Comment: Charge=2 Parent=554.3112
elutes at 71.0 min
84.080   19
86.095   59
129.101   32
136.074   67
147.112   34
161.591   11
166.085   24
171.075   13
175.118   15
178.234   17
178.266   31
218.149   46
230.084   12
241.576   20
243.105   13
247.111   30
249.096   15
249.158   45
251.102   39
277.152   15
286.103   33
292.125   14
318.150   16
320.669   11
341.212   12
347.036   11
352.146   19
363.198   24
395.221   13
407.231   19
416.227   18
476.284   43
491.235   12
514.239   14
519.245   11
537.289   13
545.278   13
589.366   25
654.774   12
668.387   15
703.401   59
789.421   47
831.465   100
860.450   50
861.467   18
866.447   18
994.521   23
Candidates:
1) IYQNIITSR (prob. 0.99)
Monoisotopic mass: 1106.6084 Da | Intensity explained: 40% | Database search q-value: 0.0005 | Precursor neutral mass: 1106.608 Da
Identified fragments: {"y1+": 175.12, "y3+": 363.20, "y4+": 476.28, "y5+": 589.37, "y6+": 703.40, "y7+": 831.47, "y8+": 994.52, "b2+": 277.15, "y7-H2O++": 407.23, "a2+": 249.16, "L/I immonium": 86.10, "Y immonium": 136.07}

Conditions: Conditions of this sample: organism: Saccharomyces cerevisiae. Proteins were cut into peptides with trypsin. The data were collected using HCD fragmentation.